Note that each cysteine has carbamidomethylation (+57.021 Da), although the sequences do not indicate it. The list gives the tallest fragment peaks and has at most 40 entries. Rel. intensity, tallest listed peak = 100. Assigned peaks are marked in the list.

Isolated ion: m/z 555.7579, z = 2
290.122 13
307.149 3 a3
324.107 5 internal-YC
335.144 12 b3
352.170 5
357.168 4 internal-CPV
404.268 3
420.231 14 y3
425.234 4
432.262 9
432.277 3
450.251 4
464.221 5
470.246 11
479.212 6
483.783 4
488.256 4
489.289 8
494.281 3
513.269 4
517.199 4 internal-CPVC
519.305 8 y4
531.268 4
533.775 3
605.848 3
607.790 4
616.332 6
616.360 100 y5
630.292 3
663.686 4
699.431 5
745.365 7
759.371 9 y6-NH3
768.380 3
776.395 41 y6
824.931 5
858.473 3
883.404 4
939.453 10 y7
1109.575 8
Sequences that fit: {"GNYCPVCLK": 0.98}
Calculated mass: 1109.4998 Da | Mass error: +1.3 ppm | Bond coverage: 5 of 8 | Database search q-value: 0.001 | Measured neutral mass: 1109.501 Da

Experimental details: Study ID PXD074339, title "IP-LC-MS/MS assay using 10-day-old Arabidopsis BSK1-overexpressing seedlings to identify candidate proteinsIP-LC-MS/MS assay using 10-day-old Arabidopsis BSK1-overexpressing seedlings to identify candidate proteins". Taxon: Arabidopsis thaliana. Recorded for this sample: material: seedlings; time: 10 days; extract: anti-GFP immunoprecipitation. Enzymatic digestion was performed using trypsin. Precursors were fragmented using CID; instrument: timsTOF Pro.